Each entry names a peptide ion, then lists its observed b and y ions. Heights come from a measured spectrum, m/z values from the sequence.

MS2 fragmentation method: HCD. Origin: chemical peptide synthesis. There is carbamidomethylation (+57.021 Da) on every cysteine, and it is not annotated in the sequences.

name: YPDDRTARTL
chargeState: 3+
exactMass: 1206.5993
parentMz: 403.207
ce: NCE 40
msms:
  132.10: 163  # y1
  233.15: 151  # y2
  281.17: 11  # y5^2
  359.22: 562  # y6^2
  389.25: 73  # y3
  416.74: 1000  # y7^2
  460.29: 222  # y4
  474.25: 429  # y8^2
  522.78: 355  # y9^2
  561.34: 397  # y5

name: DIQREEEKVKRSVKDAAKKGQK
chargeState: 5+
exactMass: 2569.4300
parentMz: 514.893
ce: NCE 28
msms:
  147.11: 228  # y1
  229.12: 211  # b2
  230.65: 102  # y4^2
  294.70: 126  # y5^2
  332.19: 166  # y3
  365.73: 798  # y7^2
  460.29: 179  # y4
  471.26: 85  # b11^3
  557.68: 256  # y15^3
  600.70: 123  # y16^3
  614.33: 1000  # b15^3
  642.32: 383  # b5
  661.69: 179  # b17^3
  704.39: 330  # b18^3
  771.36: 319  # b6
  900.41: 102  # b7

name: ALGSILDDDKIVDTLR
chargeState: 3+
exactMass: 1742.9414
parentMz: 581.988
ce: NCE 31
msms:
  175.12: 66  # y1
  185.13: 252  # b2
  242.15: 59  # b3
  288.20: 17  # y2
  329.18: 34  # b4
  358.72: 4  # y6^2
  389.25: 179  # y3
  422.77: 19  # y7^2
  442.27: 8  # b5
  480.28: 41  # y8^2
  504.28: 132  # y4
  537.79: 57  # y9^2
  571.31: 4  # b11^2
  595.31: 153  # y10^2
  603.35: 228  # y5
  651.85: 351  # y11^2
  678.36: 3  # b13^2
  708.39: 135  # y12^2
  716.43: 189  # y6
  751.91: 115  # y13^2
  780.42: 1000  # y14^2
  785.40: 7  # b8
  785.42: 7  # b15^2
  836.96: 35  # y15^2
  844.53: 72  # y7
  959.55: 57  # y8
  1028.53: 7  # b10
  1074.58: 70  # y9
  1189.61: 144  # y10
  1302.69: 64  # y11

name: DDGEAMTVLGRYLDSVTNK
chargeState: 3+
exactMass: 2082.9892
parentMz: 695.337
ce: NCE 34
msms:
  147.11: 850  # y1
  231.06: 987  # b2
  261.16: 578  # y2
  288.08: 632  # b3
  362.20: 545  # y3
  417.13: 229  # b4
  461.27: 78  # y4
  488.16: 105  # b5
  548.29: 420  # y9^2
  548.30: 420  # y5
  576.80: 250  # y10^2
  633.35: 415  # y11^2
  663.33: 229  # y6
  682.88: 324  # y12^2
  733.40: 847  # y13^2
  776.41: 68  # y7
  798.92: 746  # y14^2
  834.44: 1000  # y15^2
  898.96: 123  # y16^2
  927.47: 370  # y17^2
  1152.60: 97  # y10

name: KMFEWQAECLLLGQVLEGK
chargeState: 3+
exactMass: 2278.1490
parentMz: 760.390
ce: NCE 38
msms:
  147.11: 238  # y1
  204.13: 539  # y2
  333.18: 359  # y3
  446.26: 488  # y4
  536.25: 152  # b4
  545.33: 205  # y5
  662.30: 52  # b10^2
  673.39: 50  # y6
  722.33: 181  # b5
  730.41: 1000  # y7
  843.49: 539  # y8
  850.39: 183  # b6
  921.43: 203  # b7
  956.58: 165  # y9
  1050.47: 227  # b8
  1210.50: 188  # b9
  1323.59: 133  # b10
  1436.67: 52  # b11